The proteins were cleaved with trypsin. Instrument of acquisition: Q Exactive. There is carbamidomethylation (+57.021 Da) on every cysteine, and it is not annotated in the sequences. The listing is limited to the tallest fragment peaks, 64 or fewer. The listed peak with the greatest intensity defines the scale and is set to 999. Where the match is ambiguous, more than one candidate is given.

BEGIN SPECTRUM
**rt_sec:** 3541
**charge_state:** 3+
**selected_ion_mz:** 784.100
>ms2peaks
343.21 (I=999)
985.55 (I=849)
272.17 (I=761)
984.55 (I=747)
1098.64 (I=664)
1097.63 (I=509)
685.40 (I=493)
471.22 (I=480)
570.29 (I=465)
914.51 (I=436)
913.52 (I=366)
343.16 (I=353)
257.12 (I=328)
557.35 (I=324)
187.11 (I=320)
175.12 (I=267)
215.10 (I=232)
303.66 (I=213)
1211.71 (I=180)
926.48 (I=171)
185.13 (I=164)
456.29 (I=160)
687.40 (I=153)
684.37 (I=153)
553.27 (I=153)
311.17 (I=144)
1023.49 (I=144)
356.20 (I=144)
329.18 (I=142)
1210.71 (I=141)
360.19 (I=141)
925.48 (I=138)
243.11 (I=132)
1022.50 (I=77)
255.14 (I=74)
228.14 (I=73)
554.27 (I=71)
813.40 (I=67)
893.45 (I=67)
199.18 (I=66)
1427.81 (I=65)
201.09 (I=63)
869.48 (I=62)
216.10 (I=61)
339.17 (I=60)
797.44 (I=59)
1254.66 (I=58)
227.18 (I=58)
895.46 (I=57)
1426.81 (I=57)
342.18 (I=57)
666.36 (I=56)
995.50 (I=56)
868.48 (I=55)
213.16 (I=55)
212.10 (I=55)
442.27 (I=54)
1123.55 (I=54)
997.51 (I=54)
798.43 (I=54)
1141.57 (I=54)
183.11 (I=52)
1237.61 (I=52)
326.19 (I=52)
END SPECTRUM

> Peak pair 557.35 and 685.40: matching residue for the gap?
It works out to 128.05, which fits glutamine (Q) (residue mass 128.06).

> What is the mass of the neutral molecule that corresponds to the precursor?
It comes to 2349.278 Da, via (m/z − 1.00728) × 3.

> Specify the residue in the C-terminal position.
That is arginine (R).

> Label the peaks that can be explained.
175.12 y1 +R
272.17 y2 +P
343.21 y3 +A
456.29 y4 +L
557.35 y5 +T
685.40 y6 +Q
913.52 y8 +EV
984.55 y9 +A
1097.63 y10 +I
1210.71 y11 +I
215.10 b2 +DV
343.16 b3 +Q
471.22 b4 +Q
570.29 b5 +V
925.48 b9
255.14 y2-NH3
326.19 y3-NH3
1123.55 b11-NH3
187.11 a2
185.13 int(IA)
199.18 int(II-CO)
201.09 int(AE)
216.10 int(SQ)
227.18 int(II)
228.14 int(VQ)
243.11 int(GGQ)
257.12 int(QQ)
311.17 int(QLS-H2O)
329.18 int(QLS)
342.18 int(QVGG)
356.20 int(VQQ)
442.27 int(LSQI)
985.55 y9 iso1
1098.64 y10 iso1
1211.71 y11 iso1

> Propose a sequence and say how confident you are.
DVQQVGGQLSQIIAEVQTLAPR (0.99)

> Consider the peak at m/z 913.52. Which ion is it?
The signal at m/z 913.52 is annotated y8: the last 8 residues (EVQTLAPR), charge 1+.

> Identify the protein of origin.
Methyl-accepting chemotaxis (MCP) signaling domain protein (DM43_1438, A0AA88YWK3, Burkholderia cepacia), residues 473 to 494; number of other genes with the same peptide: 14.

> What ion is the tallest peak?
Peak at m/z 343.21, assigned y3: the last 3 residues (APR), charge 1+.